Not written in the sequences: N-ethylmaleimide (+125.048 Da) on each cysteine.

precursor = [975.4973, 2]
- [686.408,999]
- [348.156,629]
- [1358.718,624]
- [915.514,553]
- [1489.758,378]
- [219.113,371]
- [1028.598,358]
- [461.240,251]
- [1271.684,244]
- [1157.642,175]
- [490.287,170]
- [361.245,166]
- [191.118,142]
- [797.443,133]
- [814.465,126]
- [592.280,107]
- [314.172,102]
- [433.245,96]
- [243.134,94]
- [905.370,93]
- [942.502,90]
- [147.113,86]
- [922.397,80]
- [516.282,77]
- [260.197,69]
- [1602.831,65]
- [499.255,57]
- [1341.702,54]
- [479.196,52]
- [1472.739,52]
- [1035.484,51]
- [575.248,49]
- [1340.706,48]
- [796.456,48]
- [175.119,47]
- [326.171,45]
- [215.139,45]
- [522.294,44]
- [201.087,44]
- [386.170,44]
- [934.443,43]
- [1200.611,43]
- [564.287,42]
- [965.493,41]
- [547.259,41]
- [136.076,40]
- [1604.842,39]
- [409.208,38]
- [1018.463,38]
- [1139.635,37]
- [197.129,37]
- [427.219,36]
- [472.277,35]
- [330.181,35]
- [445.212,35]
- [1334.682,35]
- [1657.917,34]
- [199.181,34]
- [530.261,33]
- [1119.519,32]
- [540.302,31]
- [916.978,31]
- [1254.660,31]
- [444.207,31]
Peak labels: 147.113 [y1 +K], 260.197 [y2 +I], 361.245 [y3 +T], 490.287 [y4 +E], 686.408 [y6 +PV], 814.465 [y7 +Q], 915.514 [y8 +T], 1028.598 [y9 +I], 1157.642 [y10 +E], 1271.684 [y11 +N], 1358.718 [y12 +S], 1489.758 [y13 +M], 1602.831 [y14 +L], 219.113 [b2 +FA], 348.156 [b3 +E], 461.240 [b4 +L], 592.280 [b5 +M], 922.397 [b8 +SNE], 1035.484 [b9 +I], 472.277 [y4-H2O], 796.456 [y7-H2O], 797.443 [y7-NH3], 1139.635 [y10-H2O], 1254.660 [y11-NH3], 1340.706 [y12-H2O], 1341.702 [y12-NH3], 1472.739 [y13-NH3], 905.370 [b8-NH3], 1018.463 [b9-NH3], 191.118 [a2], 433.245 [a4], 564.287 [a5], 197.129 [internal PV], 201.087 [internal AE], 215.139 [internal IT], 243.134 [internal EL], 314.172 [internal AEL], 326.171 [internal PVE], 427.219 [internal PVET], 444.207 [internal SNEI], 445.212 [internal AELM], 540.302 [internal PVETI]
Possible peptides:
1) FAELMSNEITQPVETIK: 99%
Elemental formula: C86H140N20O29S; Calculated mass: 1948.9816 Da; Precursor mass error: -0.8 ppm; Backbone bonds with an ion: 14 of 16; Neutral mass: 1948.980 Da

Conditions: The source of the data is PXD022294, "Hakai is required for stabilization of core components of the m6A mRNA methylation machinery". The sample derives from Drosophila melanogaster. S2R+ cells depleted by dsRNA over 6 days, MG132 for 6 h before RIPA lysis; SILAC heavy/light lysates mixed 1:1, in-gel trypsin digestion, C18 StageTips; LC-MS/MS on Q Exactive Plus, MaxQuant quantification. Experimental condition: strain: S2R+; material: cells; genotype: control knockdown (lacZ dsRNA). Enzymatic digestion was performed using trypsin. Which instrument and fragmentation? Q Exactive Plus and HCD.